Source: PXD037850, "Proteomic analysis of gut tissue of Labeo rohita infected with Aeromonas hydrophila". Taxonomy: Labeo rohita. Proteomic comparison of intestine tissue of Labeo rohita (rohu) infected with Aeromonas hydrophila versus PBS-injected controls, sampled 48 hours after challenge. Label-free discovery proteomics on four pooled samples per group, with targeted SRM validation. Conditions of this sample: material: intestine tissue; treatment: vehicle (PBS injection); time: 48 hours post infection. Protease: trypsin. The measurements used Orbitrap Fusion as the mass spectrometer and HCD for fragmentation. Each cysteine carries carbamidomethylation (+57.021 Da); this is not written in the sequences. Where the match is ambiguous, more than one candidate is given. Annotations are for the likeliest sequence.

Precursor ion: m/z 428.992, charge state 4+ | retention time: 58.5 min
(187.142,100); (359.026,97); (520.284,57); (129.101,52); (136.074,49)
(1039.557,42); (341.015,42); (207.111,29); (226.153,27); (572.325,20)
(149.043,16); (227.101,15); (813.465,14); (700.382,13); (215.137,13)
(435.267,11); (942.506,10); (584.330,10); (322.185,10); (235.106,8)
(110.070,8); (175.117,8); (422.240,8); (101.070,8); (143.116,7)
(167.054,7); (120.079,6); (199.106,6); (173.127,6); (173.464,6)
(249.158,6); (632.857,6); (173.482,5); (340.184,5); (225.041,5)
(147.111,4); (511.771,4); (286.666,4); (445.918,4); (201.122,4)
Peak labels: 175.117 -> y1 +R; 322.185 -> y2 +F; 435.267 -> y3 +L; 572.325 -> y4 +H; 286.666 -> y4^2; 700.382 -> y5 +Q; 813.465 -> y6 +I; 942.506 -> y7 +E; 1039.557 -> y8 +P; 520.284 -> y8^2; 584.330 -> y9^2 +K; 632.857 -> y10^2 +P; 422.240 -> y10^3; 445.918 -> y11^3 +A; 215.137 -> b2 +TL; 511.771 -> y8-NH3^2; 187.142 -> a2; 199.106 -> int(PE-CO); 207.111 -> int(YA-CO); 226.153 -> int(PK); 227.101 -> int(PE); 235.106 -> int(YA); 340.184 -> int(PEI); 101.070 -> imm Q; 110.070 -> imm H; 120.079 -> imm F; 136.074 -> imm Y
Peptide call: TLYAPKPEIQHLFR
Probability correct: 99%
Modifications: none | Chemical formula: C81H125N21O20 | Calculated monoisotopic mass: 1711.9410 Da | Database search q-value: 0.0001 | Organism: Labeo rohita | Neutral mass: 1711.939 Da | Stretches of unproven order: T1-L2